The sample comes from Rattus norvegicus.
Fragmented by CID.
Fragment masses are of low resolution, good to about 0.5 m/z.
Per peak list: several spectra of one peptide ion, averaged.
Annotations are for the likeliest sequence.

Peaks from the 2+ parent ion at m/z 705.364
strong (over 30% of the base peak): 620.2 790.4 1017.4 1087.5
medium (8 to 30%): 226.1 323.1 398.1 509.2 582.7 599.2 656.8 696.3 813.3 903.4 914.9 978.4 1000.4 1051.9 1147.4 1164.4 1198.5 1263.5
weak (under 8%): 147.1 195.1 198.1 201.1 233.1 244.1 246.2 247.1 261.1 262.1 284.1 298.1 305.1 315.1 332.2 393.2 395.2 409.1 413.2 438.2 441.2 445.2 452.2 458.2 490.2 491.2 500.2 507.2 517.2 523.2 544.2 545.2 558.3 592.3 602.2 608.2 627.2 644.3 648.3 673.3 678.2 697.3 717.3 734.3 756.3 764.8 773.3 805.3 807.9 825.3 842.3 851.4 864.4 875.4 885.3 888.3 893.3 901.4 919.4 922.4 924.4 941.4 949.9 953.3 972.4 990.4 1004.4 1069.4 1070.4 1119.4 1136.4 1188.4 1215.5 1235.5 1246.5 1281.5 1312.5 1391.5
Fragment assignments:
m/z 147.1: y1
m/z 195.1: b2
m/z 246.2: y2
m/z 305.1: b3-H2O
m/z 323.1: b3
m/z 393.2: y3
m/z 490.2: y4-NH3
m/z 491.2: b5
m/z 507.2: y4
m/z 544.2: y9²⁺
m/z 592.3: a6
m/z 599.2: y10-H2O²⁺
m/z 602.2: b6-H2O
m/z 620.2: b6
m/z 656.8: y11²⁺
m/z 696.3: prec-H2O²⁺
m/z 717.3: b7
m/z 773.3: y6-NH3
m/z 790.4: y6
m/z 875.4: a8
m/z 885.3: b8-H2O
m/z 901.4: y7-H2O
m/z 903.4: b8
m/z 919.4: y7
m/z 972.4: y8-H2O
m/z 990.4: y8
m/z 1000.4: b9-NH3
m/z 1017.4: b9
m/z 1069.4: y9-H2O
m/z 1070.4: y9-NH3
m/z 1087.5: y9
m/z 1136.4: a10
m/z 1147.4: b10-NH3
m/z 1164.4: b10
m/z 1198.5: y10-NH3
m/z 1215.5: y10
m/z 1235.5: a11
m/z 1246.5: b11-NH3
m/z 1263.5: b11
m/z 1312.5: y11
Possible sequences:
1. PPQPAEPWNFVK	99%
Modifications: none; Matched intensity: 67%; Source protein: Carboxylesterase 1D (Ces1d, P16303); Organism: Rattus norvegicus; Residues the ladder does not order: none